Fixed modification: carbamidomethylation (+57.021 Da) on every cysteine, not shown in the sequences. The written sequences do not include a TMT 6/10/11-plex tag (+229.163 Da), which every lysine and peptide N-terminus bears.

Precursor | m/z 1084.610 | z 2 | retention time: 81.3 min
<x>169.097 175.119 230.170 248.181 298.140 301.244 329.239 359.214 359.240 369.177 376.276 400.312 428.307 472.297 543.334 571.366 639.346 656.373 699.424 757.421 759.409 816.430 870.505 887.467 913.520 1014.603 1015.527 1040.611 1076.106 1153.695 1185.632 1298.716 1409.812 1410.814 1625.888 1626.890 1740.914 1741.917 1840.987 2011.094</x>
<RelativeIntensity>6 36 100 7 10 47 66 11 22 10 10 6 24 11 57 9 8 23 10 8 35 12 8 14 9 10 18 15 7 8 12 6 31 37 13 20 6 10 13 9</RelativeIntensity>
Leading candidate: VVDTDGAQLGILTPAEALR
Assignment confidence: 99%
PTMs: only the fixed ones
Elemental formula: C92[13C]4H163N24[15N]O31
Calculated mass: 2167.2051 Da
Bonds covered: 14 of 18
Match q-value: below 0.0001
Protein: Translation initiation factor IF-3 (infC, Q31S72)
Protein's organism: Synechococcus elongatus
Observed mass: 2167.205 Da
Order taken from the database: T4-D5, P14-E16, A17-L18
Peaks accounted for:
175.119: y1 +R
359.240: y3 +AL
656.373: y6 +PAE
757.421: y7 +T
870.505: y8 +L
1040.611: y10 +GI
1153.695: y11 +L
1409.812: y14 +GAQ
1625.888: y16 +TD
1740.914: y17 +D
329.239: b1 +V
428.307: b2 +V
543.334: b3 +D
759.409: b5 +TD
816.430: b6 +G
887.467: b7 +A
1015.527: b8 +Q
1185.632: b10 +LG
1298.716: b11 +I
639.346: y6-NH3
301.244: a1
400.312: a2
1076.106: precursor-NH3^2
169.097: int PA
298.140: int PAE
369.177: int PAEA
230.170: cleaved tag
1410.814: y14 iso1
1626.890: y16 iso1
1741.917: y17 iso1
Likely co-fragmented peptide: ELVQVDLEPEVLAEK, 2+, precursor 1085.13. Ions: y1 376.276, b2 472.297, b3 571.366, b4 699.424, b6 913.520, y7 1014.603

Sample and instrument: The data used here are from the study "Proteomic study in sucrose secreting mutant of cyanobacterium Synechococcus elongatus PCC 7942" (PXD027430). Origin (species): Synechococcus elongatus PCC 7942 = FACHB-805. Sample conditions: strain: PCC 7942. The digest was prepared with trypsin. Tandem mass spectra were obtained on Q Exactive HF.